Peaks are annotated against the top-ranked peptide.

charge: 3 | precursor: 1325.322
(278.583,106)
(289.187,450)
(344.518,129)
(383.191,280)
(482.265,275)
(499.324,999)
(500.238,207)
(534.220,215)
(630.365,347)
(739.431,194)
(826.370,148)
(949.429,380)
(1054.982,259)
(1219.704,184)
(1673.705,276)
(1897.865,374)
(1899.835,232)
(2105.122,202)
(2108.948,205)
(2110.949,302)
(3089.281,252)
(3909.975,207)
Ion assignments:
  289.187 y3+
  383.191 PGLD internal
  499.324 y5+
  500.238 b5+
  630.365 y6+
  949.429 y17++
  1054.982 y19++
  1897.865 y17+
  2108.948 y19+
Proposed sequence: AIEDAFPGLDVPLLLAETPNPQFGDYQC[Carbamidomethyl]NSAMPIAAK
Confidence: uncertain, 60%
Could also be: none of these [uncertain, 40%]
Precursor neutral mass: 3972.944 Da

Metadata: The protease here was trypsin. Method used for fragmentation: HCD.